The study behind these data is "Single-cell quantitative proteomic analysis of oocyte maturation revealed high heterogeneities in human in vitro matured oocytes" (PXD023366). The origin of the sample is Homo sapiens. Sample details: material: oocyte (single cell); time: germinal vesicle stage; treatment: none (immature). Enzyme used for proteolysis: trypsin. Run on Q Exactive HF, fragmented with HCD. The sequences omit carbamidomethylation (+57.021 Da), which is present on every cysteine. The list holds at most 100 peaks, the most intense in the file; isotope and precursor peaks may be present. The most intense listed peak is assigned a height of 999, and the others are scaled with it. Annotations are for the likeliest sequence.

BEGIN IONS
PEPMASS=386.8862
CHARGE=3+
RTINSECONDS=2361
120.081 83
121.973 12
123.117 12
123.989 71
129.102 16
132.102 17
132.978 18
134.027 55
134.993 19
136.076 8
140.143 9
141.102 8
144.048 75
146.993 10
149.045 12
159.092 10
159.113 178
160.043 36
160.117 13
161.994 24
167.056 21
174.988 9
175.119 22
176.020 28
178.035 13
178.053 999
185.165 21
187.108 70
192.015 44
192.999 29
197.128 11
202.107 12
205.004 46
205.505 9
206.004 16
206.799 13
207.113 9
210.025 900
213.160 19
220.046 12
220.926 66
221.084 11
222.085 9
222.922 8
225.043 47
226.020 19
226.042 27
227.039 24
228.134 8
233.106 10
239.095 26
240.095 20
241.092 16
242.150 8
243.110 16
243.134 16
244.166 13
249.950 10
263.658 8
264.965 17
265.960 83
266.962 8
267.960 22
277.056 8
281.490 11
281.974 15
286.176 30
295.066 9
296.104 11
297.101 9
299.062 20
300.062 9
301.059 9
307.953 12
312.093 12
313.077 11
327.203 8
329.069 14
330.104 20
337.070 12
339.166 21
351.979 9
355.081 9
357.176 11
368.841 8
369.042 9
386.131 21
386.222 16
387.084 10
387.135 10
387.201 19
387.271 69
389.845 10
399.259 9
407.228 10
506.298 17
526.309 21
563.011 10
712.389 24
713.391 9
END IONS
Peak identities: 120.08 is imm(F), 159.09 is imm(W), 175.12 is y1, 207.11 is a2, 263.66 is y4++, 506.30 is y8++, 526.31 is y4, 712.39 is y5, 713.39 is y5 M+1
Possible identities: {"FSVIWHLTR": "90%"}
PTMs: none; Elemental formula: C56H83N15O12; Monoisotopic mass: 1157.6346 Da; Error: +1.9 ppm; Intensity explained: 5%; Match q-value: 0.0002; Source protein: Protein DOP1B (DOP1B, Q9Y3R5); Position in protein: 935-943